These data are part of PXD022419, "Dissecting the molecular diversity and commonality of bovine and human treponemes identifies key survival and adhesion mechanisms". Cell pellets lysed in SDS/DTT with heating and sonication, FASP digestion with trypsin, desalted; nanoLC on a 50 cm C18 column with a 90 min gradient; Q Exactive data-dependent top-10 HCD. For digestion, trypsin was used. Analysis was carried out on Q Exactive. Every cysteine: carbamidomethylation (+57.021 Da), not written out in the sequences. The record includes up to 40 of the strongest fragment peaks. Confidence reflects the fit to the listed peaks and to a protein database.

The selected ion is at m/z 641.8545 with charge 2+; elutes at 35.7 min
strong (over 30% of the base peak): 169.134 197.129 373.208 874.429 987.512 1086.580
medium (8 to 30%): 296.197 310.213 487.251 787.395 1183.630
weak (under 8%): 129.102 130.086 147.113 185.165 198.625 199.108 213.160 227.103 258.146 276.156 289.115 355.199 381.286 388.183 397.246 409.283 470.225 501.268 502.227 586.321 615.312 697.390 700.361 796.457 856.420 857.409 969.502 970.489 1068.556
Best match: VPVISSNVNPEK
Match confidence: 99%
Other possibilities: none close
Mods: none
Formula: C56H95N15O19
Mass error: +1.2 ppm
Fragment annotation: 129.102 (y1-H2O); 130.086 (y1-NH3); 147.113 (y1); 169.134 (a2); 185.165 (int VI-CO); 197.129 (b2); 199.108 (int PE-CO); 213.160 (int VI); 227.103 (int PE); 258.146 (y2-H2O); 276.156 (y2); 289.115 (int SSN); 296.197 (b3); 310.213 (int PVI); 355.199 (y3-H2O); 373.208 (y3); 381.286 (a4); 388.183 (int SSNV); 397.246 (int PVIS); 409.283 (b4); 470.225 (y4-NH3); 487.251 (y4); 586.321 (y5); 697.390 (b7); 700.361 (y6); 787.395 (y7); 796.457 (b8); 856.420 (y8-H2O); 874.429 (y8); 969.502 (y9-H2O); 970.489 (y9-NH3); 987.512 (y9); 1086.580 (y10); 1183.630 (y11)